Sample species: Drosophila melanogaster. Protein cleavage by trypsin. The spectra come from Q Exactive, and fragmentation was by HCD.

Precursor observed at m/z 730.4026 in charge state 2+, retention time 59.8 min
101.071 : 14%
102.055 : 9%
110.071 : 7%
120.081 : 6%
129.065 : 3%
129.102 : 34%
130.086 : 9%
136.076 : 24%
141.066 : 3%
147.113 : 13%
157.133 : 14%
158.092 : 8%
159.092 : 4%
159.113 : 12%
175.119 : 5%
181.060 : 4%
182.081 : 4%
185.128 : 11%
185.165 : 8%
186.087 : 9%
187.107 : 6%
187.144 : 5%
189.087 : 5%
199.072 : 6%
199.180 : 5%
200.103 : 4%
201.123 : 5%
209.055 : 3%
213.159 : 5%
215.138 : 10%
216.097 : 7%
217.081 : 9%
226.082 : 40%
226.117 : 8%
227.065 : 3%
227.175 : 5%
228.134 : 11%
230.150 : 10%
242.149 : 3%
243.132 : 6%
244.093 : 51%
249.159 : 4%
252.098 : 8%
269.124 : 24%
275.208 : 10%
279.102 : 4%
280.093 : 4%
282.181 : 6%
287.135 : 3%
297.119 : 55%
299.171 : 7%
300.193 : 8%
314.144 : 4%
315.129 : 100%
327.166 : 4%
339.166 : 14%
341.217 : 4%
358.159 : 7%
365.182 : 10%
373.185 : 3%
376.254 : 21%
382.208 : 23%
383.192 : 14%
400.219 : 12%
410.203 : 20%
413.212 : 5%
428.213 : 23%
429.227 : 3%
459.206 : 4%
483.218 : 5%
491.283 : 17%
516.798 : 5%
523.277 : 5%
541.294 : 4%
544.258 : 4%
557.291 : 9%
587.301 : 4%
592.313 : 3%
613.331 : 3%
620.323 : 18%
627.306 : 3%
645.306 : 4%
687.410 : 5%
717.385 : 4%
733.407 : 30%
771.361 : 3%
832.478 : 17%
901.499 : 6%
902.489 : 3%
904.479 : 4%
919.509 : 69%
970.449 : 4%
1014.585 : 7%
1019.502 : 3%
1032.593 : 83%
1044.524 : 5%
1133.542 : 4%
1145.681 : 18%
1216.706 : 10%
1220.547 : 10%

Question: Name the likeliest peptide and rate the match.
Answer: ENAILSVIEDTKK (secure, 99%)

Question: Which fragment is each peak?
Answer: 102.055 -> a1; 129.102 -> y1-H2O; 130.086 -> y1-NH3; 147.113 -> y1; 157.133 -> internal AI-CO; 158.092 -> internal NA-CO; 159.113 -> internal SV-CO; 185.128 -> internal AI; 185.165 -> internal VI-CO; 186.087 -> internal NA; 187.107 -> internal SV; 189.087 -> internal DT-CO; 199.072 -> internal DT-H2O; 199.180 -> internal IL-CO; 201.123 -> internal LS; 213.159 -> internal VI; 215.138 -> internal IE-CO; 216.097 -> a2; 217.081 -> internal DT; 226.082 -> b2-H2O; 227.065 -> b2-NH3; 227.175 -> internal IL; 230.150 -> internal TK; 243.132 -> internal IE; 244.093 -> b2; 275.208 -> y2; 282.181 -> internal LSV-H2O; 287.135 -> a3; 297.119 -> b3-H2O; 299.171 -> internal NAI; 300.193 -> internal LSV; 315.129 -> b3; 358.159 -> internal IED; 376.254 -> y3; 400.219 -> a4; 410.203 -> b4-H2O; 428.213 -> b4; 459.206 -> internal IEDT; 491.283 -> y4; 516.798 -> y9++; 541.294 -> b5; 620.323 -> y5; 733.407 -> y6; 832.478 -> y7; 901.499 -> y8-H2O; 902.489 -> y8-NH3; 919.509 -> y8; 1014.585 -> y9-H2O; 1032.593 -> y9; 1145.681 -> y10; 1216.706 -> y11

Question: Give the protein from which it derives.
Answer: Nuclear pore protein (Nup93-2, Q9VFE7), residues 101 to 113.

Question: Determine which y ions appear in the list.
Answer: y1, y2, y3, y4, y5, y6, y7, y8, y9, y10 and y11.

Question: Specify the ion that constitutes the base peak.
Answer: m/z 315.129: b3, the first 3 residues (ENA), charge 1+.

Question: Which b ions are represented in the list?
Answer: b2, b3, b4 and b5.